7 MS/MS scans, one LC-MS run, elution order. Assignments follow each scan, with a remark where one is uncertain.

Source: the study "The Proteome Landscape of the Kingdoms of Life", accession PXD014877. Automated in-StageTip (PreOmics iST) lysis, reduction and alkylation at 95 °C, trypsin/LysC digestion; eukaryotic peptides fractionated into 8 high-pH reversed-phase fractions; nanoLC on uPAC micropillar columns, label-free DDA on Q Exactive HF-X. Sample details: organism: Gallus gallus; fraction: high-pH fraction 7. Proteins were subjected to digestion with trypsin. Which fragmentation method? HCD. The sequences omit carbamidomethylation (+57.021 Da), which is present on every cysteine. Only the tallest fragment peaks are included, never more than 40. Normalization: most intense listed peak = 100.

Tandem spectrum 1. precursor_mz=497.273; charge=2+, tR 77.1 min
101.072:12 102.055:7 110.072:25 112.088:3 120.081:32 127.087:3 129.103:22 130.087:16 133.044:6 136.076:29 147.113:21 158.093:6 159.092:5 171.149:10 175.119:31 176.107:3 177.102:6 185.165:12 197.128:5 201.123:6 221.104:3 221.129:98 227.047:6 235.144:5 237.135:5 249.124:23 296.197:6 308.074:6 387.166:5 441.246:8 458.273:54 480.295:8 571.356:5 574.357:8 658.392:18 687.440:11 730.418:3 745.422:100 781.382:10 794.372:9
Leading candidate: TFSSIPVSR [0.90]
Backbone bonds with an ion: 5 of 8
Fragment annotation: imm. R-NH3 112.088, imm. F 120.081, y1-NH3 158.093, y1 175.119, internal-PV 197.128, internal-SI 201.123, a2 221.129, b2 249.124, y4-NH3 441.246, y4 458.273, y5 571.356, y6 658.392, y7 745.422

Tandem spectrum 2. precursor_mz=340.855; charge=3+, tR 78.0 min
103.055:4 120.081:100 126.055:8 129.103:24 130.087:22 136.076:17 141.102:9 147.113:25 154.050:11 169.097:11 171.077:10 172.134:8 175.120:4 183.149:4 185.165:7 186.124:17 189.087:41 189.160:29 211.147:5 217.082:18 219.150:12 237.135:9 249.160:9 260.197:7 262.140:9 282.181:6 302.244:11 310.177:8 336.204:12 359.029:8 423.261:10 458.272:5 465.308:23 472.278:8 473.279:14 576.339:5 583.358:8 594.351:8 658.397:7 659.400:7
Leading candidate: unassigned

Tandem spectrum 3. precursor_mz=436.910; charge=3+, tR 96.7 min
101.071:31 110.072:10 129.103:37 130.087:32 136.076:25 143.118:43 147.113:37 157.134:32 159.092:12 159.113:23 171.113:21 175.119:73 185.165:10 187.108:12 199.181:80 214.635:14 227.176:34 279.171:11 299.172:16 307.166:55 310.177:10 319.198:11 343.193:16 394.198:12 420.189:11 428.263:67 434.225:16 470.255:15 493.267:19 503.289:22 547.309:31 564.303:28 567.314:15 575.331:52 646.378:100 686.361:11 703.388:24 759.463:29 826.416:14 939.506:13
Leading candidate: none found

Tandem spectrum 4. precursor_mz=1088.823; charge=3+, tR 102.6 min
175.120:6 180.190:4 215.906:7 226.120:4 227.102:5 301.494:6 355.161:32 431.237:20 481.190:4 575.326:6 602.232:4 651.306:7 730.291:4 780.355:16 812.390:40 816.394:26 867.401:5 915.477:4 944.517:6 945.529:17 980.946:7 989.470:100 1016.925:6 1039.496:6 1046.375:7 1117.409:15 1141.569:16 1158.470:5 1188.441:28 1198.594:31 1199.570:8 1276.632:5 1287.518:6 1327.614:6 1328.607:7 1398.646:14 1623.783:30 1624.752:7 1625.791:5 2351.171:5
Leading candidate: no confident match

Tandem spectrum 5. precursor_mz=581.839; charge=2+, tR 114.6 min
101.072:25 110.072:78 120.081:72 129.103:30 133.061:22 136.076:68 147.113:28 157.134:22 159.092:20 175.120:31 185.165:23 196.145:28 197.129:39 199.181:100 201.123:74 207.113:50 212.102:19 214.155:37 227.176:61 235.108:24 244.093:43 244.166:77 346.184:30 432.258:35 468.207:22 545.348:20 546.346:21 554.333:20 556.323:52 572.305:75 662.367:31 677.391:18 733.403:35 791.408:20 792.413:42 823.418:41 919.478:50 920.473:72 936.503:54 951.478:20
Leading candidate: no reliable match

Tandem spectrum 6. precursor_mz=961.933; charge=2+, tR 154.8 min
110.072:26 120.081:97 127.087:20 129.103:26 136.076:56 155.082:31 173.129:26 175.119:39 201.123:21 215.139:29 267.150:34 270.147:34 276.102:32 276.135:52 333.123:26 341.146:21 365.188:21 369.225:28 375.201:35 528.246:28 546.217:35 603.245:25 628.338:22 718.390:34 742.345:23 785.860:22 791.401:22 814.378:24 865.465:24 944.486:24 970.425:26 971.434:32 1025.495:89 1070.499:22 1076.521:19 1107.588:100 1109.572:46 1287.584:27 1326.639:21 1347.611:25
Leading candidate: unknown

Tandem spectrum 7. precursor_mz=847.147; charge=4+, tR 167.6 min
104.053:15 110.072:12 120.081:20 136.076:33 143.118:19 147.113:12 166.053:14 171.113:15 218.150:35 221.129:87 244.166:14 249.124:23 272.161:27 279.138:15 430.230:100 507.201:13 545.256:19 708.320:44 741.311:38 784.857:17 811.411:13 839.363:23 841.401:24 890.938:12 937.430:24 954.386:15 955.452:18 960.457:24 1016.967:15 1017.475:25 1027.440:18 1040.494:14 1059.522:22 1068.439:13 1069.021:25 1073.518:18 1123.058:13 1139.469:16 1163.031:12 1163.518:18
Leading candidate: no confident match